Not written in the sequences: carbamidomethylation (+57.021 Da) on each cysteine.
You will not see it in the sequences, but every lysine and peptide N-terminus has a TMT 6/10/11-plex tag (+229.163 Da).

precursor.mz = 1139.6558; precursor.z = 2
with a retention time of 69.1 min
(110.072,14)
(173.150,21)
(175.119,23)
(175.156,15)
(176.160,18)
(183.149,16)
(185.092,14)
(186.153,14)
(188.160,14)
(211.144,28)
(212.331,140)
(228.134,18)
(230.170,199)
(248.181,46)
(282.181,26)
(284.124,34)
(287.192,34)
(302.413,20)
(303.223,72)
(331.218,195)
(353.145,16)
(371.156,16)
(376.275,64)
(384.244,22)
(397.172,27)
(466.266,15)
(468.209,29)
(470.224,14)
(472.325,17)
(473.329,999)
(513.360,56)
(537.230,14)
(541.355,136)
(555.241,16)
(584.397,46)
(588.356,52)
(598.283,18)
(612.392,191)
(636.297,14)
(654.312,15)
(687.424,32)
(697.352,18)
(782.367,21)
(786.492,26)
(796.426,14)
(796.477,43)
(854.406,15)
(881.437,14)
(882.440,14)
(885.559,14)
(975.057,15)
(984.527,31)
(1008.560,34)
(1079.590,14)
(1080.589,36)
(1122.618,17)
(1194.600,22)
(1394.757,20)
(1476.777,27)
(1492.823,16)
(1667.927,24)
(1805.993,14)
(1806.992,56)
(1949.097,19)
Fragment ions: 473.329 y2, 230.170 cleaved tag, 331.218 b1, 612.392 b4, 541.355 b3, 303.223 a1, 376.275 y1, 513.360 a3, 588.356 y3, 584.397 a4, 796.477 b6, 1008.560 b8, 284.124 int(PDA), 687.424 y4, 468.209 int(PSPDA), 211.144 int(PL), 397.172 int(PSPD), 786.492 y5, 282.181 int(PLA), 598.283 int(PDASVQ), 228.134 int(VQ), 371.156 int(SPDA), 1492.823 b13, 555.241 int(PSPDAS), 183.149 int(PL-CO), 466.266 int(PLAPS), 1079.590 b9, 1805.993 b16, 470.224 int(PDASV), 885.559 y6, 185.092 int(PS)
Best candidate: TPLAPSPDASVQVVVDPK (99%)
Modified residues: only the fixed ones
Calculated mass: 2277.2986 Da
Share of listed intensity explained: 75%
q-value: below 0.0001
Neutral mass: 2277.297 Da
Residues whose order the peaks leave open: P2-L3, P5-S6, P7-D8, S10-Q12

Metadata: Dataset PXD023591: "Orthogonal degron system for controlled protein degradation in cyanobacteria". Species sampled: Synechococcus elongatus PCC 7942 = FACHB-805. Recorded for this sample: strain: PCC 7942; method: TMT labelling, nanoLC-MS/MS Q Exactive HF-X, HCD DDA; mixed conditions: uninduced, 2 h induced, 4 h induced degron system (3 replicates each). Protein cleavage by trypsin.